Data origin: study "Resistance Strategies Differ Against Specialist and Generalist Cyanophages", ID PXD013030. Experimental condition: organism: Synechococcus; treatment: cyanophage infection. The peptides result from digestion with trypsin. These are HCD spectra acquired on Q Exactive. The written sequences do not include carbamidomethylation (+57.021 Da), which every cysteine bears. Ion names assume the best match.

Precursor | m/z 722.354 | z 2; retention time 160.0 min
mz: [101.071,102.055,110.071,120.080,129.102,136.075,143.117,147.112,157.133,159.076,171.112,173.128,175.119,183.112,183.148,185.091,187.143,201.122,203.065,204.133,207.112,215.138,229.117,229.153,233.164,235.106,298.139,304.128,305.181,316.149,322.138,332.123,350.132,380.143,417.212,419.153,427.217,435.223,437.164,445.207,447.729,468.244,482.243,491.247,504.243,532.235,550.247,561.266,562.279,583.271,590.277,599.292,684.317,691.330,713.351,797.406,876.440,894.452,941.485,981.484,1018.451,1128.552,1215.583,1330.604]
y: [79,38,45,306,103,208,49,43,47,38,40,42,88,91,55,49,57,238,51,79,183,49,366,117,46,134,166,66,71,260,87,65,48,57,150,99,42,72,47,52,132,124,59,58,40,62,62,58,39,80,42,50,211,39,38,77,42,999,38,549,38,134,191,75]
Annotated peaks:
* 147.112 = y(1)
* 204.133 = y(2)
* 305.181 = y(3)
* 468.244 = y(4)
* 583.271 = y(5)
* 684.317 = y(6)
* 797.406 = y(7)
* 894.452 = y(8)
* 447.729 = y(8)++
* 981.484 = y(9)
* 491.247 = y(9)++
* 1128.552 = y(10)
* 1215.583 = y(11)
* 1330.604 = y(12)
* 229.117 = b(2)
* 316.149 = b(3)
* 550.247 = b(5)
* 129.102 = y(1)-H2O
* 876.440 = y(8)-H2O
* 482.243 = y(9)-H2O++
* 599.292 = y(11)-H2O++
* 298.139 = b(3)-H2O
* 445.207 = b(4)-H2O
* 532.235 = b(5)-H2O
* 201.122 = a(2)
* 713.351 = parent-H2O++
* 159.076 = internal TG
* 185.091 = internal SP
* 187.143 = internal IT-CO
* 203.065 = internal DS
* 207.112 = internal SF-CO
* 215.138 = internal IT
* 235.106 = internal SF
* 304.128 = internal SFS-H2O
* 322.138 = internal SFS
* 332.123 = internal DSF-H2O
* 350.132 = internal DSF
* 380.143 = internal TDY
* 427.217 = internal PITD
* 437.164 = internal DSFS
* 590.277 = internal PITDY
* 691.330 = internal PITDYT
* 120.080 = immonium F
* 136.075 = immonium Y
Best match: LDSFSPITDYTGK (99%)
Calculated mass: 1442.6929 Da
Measured neutral mass: 1442.693 Da
Specificity: one end was not made by the enzyme
Order not fixed by the main ion series: none